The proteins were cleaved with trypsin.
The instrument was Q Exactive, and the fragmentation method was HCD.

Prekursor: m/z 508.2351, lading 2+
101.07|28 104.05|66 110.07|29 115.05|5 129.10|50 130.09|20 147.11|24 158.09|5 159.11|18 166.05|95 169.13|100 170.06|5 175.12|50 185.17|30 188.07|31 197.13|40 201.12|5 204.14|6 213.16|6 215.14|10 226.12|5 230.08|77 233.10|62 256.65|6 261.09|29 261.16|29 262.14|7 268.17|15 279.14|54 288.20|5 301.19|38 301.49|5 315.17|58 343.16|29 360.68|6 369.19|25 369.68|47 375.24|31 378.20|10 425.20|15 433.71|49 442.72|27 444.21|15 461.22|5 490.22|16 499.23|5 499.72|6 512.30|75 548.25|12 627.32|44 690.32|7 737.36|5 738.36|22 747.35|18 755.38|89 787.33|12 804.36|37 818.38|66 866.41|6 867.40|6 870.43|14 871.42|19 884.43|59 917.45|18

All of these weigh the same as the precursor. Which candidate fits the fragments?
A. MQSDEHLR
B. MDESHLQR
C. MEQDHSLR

The answer is C, MEQDHSLR. b and y ions matched in the spectrum: 4 for A, 3 for B and 11 for C.

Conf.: firm, 99%
Interpreted peaks: imm. Q 101.07; imm. M 104.05; imm. H 110.07; y1-NH3 158.09; y1 175.12; SL internal 201.12; a2 233.10; y4++ 256.65; b2 261.09; y2 288.20; y6-H2O++ 369.19; y6-NH3++ 369.68; y3 375.24; y6++ 378.20; y7-H2O++ 433.71; y7++ 442.72; p-H2O++ 499.23; p-NH3++ 499.72; y4 512.30; y5 627.32; y6-H2O 737.36; y6-NH3 738.36; y6 755.38; y7-H2O 866.41; y7-NH3 867.40; y7 884.43